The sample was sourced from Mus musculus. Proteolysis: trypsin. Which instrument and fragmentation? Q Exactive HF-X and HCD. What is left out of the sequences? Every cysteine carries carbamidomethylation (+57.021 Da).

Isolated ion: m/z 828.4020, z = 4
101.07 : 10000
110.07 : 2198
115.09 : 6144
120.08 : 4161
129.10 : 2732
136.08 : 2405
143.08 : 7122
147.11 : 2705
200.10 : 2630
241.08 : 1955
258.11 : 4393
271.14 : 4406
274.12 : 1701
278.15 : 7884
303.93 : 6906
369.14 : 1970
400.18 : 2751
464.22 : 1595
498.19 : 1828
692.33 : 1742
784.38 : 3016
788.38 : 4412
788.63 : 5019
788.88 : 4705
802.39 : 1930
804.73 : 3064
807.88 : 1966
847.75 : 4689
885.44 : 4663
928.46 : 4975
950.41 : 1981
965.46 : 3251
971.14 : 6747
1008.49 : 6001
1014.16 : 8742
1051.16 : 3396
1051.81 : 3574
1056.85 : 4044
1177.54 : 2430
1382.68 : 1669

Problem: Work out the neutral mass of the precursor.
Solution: The neutral mass is 3309.579 Da, from (m/z − 1.00728) × 4.

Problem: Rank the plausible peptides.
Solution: AAQEQELESLREQLASVNHNIEEVEADMK (0.99)

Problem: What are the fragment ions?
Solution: 101.07 is Q immonium, 110.07 is H immonium, 115.09 is a2+, 129.10 is y1-H2O+, 143.08 is b2+, 147.11 is y1+, 200.10 is internal-AQ, 258.11 is internal-QE, 271.14 is b3+, 278.15 is y2+, 400.18 is b4+, 464.22 is y4+, 692.33 is y6+, 804.73 is y21+++, 807.88 is y14++, 847.75 is y22+++, 885.44 is y23+++, 928.46 is y24+++, 950.41 is y8+, 971.14 is y25+++, 1014.16 is y26+++, 1056.85 is y27+++, 1177.54 is y10+